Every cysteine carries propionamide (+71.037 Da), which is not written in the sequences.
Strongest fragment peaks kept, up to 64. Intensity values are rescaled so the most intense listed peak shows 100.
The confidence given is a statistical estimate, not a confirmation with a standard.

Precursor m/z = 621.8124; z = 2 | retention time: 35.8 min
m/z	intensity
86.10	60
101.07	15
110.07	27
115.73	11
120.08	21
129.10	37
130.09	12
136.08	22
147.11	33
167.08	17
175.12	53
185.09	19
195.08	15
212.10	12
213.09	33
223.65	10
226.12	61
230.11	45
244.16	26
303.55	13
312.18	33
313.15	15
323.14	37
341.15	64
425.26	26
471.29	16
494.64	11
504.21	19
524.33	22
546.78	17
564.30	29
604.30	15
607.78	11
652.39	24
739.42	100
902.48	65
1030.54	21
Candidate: [+27.9949]-SPQYSQVIHR
Conf.: 90%
Modifications: formylation on the N-terminus
Chemical formula: C54H83N17O17
Monoisotopic mass: 1241.6153 Da
Intensity explained: 71%
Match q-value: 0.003
Source protein: Methanethiol oxidase (SELENBP1, Q2KJ32)
Location: 53-62
Precursor neutral mass: 1241.610 Da
Residues whose order the peaks leave open: none
Explained peaks:
86.10	60	immonium L/I
101.07	15	immonium Q
110.07	27	immonium H
115.73	11	none
120.08	21	none
129.10	37	none
130.09	12	none
136.08	22	immonium Y
147.11	33	none
167.08	17	none
175.12	53	y1+
185.09	19	a2+
195.08	15	b2-H2O+
212.10	12	none
213.09	33	b2+
223.65	10	none
226.12	61	internal PQ
230.11	45	none
244.16	26	none
303.55	13	none
312.18	33	y2+
313.15	15	a3+
323.14	37	b3-H2O+
341.15	64	b3+
425.26	26	y3+
471.29	16	none
494.64	11	none
504.21	19	b4+
524.33	22	y4+
546.78	17	none
564.30	29	y9++
604.30	15	none
607.78	11	none
652.39	24	y5+
739.42	100	y6+
902.48	65	y7+
1030.54	21	y8+

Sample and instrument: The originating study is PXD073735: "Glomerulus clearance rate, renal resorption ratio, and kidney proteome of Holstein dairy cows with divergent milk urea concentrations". Sample from Bos taurus. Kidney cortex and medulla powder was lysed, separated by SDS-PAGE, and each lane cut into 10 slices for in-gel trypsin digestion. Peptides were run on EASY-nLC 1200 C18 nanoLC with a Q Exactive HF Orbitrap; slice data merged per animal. The proteins were cleaved with trypsin. Acquired on Q Exactive HF.